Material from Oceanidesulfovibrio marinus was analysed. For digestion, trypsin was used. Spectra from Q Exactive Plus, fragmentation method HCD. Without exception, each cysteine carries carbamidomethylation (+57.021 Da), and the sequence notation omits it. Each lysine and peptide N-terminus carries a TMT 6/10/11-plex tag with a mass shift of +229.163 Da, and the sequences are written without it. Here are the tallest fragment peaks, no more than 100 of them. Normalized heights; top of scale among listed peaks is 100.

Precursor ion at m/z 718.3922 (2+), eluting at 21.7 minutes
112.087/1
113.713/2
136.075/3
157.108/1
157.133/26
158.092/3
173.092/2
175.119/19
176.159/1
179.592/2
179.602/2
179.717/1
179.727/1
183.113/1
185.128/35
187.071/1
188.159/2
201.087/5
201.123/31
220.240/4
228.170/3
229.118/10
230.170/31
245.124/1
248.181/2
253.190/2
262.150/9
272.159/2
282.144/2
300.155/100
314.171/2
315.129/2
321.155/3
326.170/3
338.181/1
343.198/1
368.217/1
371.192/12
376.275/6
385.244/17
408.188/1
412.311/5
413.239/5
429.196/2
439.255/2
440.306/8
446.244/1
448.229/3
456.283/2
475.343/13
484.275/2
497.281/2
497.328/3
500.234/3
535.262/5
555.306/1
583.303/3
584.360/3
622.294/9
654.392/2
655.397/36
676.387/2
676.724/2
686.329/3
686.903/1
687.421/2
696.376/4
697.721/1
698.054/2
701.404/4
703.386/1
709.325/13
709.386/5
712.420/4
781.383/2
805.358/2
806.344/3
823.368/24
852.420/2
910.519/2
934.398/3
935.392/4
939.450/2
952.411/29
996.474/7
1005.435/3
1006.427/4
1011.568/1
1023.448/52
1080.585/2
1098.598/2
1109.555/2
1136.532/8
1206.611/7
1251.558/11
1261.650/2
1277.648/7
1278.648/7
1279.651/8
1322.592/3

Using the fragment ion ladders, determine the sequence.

A precursor at m/z 718.3922 with charge 2+ means a neutral mass of 1434.770 Da.

y ladder as read from the C-terminus, with water plus a proton (19.018) as the base:
y1 175.119: +156.101 = R
y2 338.181: +163.062 = Y
y ion 781.383: +443.202 = a gap of unknown composition
y ion 852.420: +71.037 = A
y ion 939.450: +87.030 = S
y ion 996.474: +57.024 = G
y ion 1109.555: +113.081 = L/I
Remaining mass between the last y ion and MH+: 326.22 = P with the terminal +229.16

Reading from the N-terminal end, the b series starts at a proton (1.007):
b2 440.306: +439.299 = possibly L/I + P, after taking off the terminal +229.16
b3 497.328: +57.022 = G
b4 584.360: +87.032 = S
b5 655.397: +71.037 = A
b6 712.420: +57.023 = G
b8 910.519: +198.099 = possibly P + T
b9 1011.568: +101.049 = T
b10 1098.598: +87.030 = S
b11 1261.650: +163.052 = Y
What remains between the final b ion and the whole peptide (MH+, less water)? 156.12 = R

Combined: PLGSAG<gap 198.099>TSYR. These steps give only the mass of each gap. Any L could be I.

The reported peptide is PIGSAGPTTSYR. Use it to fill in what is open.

198.099 Da is PT, whose residues add up to 198.100.
Peptide mass: 1434.767 Da (calculated).

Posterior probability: 0.99
What each peak is:
655.397: b_5
230.170: tag ion
175.119: y_1
440.306: b_2
996.474: y_10
709.386: precursor-H2O 2+
412.311: a_2
712.420: b_6
321.155: y_2-NH3
158.092: y_1-NH3
497.328: b_3
136.075: Y immonium
584.360: b_4
781.383: y_7
1109.555: y_11
910.519: b_8
1098.598: b_10
939.450: y_9
1261.650: b_11
852.420: y_8
1080.585: b_10-H2O
1011.568: b_9
408.188: y_3-NH3
112.087: R-NH3 immonium
338.181: y_2
157.108: y_1-H2O